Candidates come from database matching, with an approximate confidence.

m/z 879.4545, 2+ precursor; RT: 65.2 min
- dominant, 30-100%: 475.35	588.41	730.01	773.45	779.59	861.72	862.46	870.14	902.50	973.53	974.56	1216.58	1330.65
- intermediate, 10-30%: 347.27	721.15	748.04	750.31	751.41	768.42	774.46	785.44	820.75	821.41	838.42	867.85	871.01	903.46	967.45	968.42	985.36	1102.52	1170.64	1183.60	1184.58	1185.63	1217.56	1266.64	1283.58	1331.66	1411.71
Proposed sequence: LSVQNNEAEGQIQSLK
Certainty: 99%
PTMs: none | Formula: C73H124N22O28 | Calculated mass: 1756.8955 Da | Precursor error: -0.6 ppm | Share of listed intensity explained: 76% | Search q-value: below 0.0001
Identified fragments: 347.27 y3+, 475.35 y4+, 588.41 y5+, 730.01 y13++, 768.42 b7-NH3+, 773.45 y7+, 774.46 y7+ isotope, 779.59 y14++, 785.44 b7+, 838.42 b8-H2O+, 870.14 prec-H2O++, 902.50 y8+, 903.46 y8+ isotope, 967.45 b9-H2O+, 968.42 b9-NH3+, 973.53 y9+, 974.56 y9+ isotope, 985.36 b9+, 1102.52 y10+, 1170.64 b11+, 1216.58 y11+, 1217.56 y11+ isotope, 1266.64 b12-NH3+, 1283.58 b12+, 1330.65 y12+, 1331.66 y12+ isotope, 1411.71 b13+

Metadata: The specimen is from Magallana gigas. Sample conditions: material: gill mitochondria; extract: phosphoprotein-enriched mitochondrial proteins. Proteins were proteolysed with trypsin. Fragmentation: CID. Fragment masses are of low resolution, good to about 0.5 m/z.